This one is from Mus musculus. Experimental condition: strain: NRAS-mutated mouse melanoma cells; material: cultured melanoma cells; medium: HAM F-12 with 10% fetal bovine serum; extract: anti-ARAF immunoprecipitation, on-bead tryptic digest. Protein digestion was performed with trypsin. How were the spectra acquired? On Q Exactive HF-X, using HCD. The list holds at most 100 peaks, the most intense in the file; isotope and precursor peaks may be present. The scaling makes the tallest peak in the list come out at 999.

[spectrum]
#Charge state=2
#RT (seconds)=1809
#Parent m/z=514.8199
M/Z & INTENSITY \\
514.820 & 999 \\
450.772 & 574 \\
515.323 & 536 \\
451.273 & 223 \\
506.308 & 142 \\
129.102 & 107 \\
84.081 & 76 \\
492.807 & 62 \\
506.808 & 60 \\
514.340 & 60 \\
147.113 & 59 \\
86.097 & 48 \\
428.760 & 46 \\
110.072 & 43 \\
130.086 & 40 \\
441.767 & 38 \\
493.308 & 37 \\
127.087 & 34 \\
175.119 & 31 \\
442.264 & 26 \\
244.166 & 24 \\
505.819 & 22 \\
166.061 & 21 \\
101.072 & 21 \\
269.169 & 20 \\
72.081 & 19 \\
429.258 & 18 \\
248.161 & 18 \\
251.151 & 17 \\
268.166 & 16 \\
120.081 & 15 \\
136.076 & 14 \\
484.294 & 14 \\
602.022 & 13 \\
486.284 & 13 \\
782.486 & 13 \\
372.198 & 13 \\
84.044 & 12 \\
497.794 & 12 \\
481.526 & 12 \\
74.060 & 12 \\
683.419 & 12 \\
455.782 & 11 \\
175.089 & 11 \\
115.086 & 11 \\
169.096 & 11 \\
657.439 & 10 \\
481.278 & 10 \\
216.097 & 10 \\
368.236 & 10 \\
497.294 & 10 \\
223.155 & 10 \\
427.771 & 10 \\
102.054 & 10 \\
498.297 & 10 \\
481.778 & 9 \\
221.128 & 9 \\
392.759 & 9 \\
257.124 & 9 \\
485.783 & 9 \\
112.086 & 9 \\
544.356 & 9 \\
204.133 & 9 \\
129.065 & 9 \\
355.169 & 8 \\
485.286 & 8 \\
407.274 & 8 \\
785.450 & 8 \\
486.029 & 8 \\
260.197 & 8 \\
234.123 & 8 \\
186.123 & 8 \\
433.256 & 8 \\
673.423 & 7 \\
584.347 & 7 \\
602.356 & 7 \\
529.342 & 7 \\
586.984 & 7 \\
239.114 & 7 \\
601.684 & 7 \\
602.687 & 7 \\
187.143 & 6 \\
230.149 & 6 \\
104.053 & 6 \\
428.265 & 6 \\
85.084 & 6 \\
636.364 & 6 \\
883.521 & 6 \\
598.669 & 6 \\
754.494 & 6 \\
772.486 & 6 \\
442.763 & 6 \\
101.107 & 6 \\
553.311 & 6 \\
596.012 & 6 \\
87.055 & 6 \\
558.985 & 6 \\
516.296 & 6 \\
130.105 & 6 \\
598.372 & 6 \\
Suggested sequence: RQSLQIKR
Chance of being right: 80%
Other candidates: -
Annotated peaks: 84.044 [Imm-Q-NH3] | 84.081 [Imm-K-NH3] | 85.084 [Imm-K-NH3 13C] | 86.097 [Imm-L/I] | 101.072 [Imm-Q] | 101.107 [Imm-K] | 112.086 [Imm-R-NH3] | 175.119 [y1] | 355.169 [b3-NH3] | 372.198 [b3] | 427.771 [b7^2] | 485.286 [b4] | 505.819 [precursor-H2O^2] | 506.308 [precursor-NH3^2] | 506.808 [precursor-NH3^2 13C] | 514.820 [precursor^2] | 515.323 [precursor^2 13C] | 544.356 [y4] | 657.439 [y5]